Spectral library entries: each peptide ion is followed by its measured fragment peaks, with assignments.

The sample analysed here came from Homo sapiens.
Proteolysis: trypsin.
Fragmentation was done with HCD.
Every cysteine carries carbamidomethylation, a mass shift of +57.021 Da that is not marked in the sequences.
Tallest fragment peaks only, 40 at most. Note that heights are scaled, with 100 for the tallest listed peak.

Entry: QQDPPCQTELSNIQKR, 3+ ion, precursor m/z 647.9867
101.071 / 20 a1
102.055 / 8 immonium E
129.066 / 21
129.102 / 8
166.053 / 100
175.119 / 18 y1
178.053 / 6
195.075 / 6
210.026 / 8
212.104 / 5
215.140 / 6
240.098 / 36 b2-NH3
241.081 / 18
258.091 / 6 PC internal
279.138 / 54
283.141 / 8
354.140 / 21 b3-H2O
355.125 / 8 b3-NH3
370.123 / 49
373.211 / 8
390.169 / 8
429.757 / 7 y7++
431.269 / 8 y3
460.188 / 8
483.206 / 15
524.269 / 19 y13+++
524.603 / 21 y13+++ M+1
584.260 / 7
641.993 / 7
658.398 / 10 y5
688.850 / 8 y11++
728.856 / 5 y12-NH3++
737.381 / 36 y12++
737.873 / 16
745.435 / 31 y6
785.904 / 81 y13++
858.514 / 17 y7
987.556 / 8 y8
1088.596 / 8 y9
1397.584 / 6
How sure: 99%

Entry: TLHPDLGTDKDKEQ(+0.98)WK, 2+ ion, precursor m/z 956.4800
138.066 / 7
147.113 / 6 y1
175.119 / 8
185.128 / 6
187.144 / 6 a2
235.119 / 17 HP internal
274.176 / 9
279.147 / 5
290.161 / 13
292.186 / 13
308.171 / 5
332.136 / 7
333.193 / 19 y2
334.188 / 28 b3-H2O
352.198 / 100 b3
431.383 / 5
444.225 / 5 y3-H2O
462.235 / 6 y3
526.286 / 5
629.308 / 6
646.319 / 6
719.379 / 11 y5
743.367 / 8
781.379 / 7 b14-H2O++
840.418 / 18
849.916 / 5
893.447 / 5
939.383 / 5
962.493 / 9 y7
970.496 / 6
1039.663 / 18
1228.577 / 10
1235.590 / 7 y10
1348.670 / 10 y11
1414.657 / 10
1542.752 / 10 y13-H2O
1559.760 / 6
1560.762 / 35 y13
1561.741 / 23 b14-H2O
1562.764 / 7
How sure: 99%